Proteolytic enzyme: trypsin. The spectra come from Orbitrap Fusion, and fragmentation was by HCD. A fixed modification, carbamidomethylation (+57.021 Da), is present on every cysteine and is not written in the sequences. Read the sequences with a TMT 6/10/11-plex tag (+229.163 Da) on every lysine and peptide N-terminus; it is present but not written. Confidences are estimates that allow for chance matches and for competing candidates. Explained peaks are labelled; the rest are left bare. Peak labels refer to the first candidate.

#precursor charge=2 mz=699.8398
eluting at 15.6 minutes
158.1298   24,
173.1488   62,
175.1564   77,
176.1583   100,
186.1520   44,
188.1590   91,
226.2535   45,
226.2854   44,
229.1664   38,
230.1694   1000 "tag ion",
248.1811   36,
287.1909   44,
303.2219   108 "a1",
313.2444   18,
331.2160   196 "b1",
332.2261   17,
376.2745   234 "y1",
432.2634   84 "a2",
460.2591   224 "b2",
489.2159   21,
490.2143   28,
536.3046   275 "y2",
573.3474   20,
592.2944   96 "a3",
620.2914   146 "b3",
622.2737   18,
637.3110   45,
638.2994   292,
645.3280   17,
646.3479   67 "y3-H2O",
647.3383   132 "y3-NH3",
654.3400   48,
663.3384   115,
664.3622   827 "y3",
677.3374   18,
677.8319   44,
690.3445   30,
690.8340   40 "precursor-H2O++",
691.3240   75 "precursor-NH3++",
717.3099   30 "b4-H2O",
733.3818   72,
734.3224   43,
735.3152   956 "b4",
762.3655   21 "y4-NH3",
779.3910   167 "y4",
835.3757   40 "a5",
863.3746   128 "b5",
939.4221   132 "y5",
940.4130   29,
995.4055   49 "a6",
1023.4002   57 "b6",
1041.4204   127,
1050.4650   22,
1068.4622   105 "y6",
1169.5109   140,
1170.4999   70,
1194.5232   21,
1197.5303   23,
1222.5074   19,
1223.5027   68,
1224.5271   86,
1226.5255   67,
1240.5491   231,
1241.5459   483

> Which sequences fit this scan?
{"TECN[Deamidated]QCK": 0.99}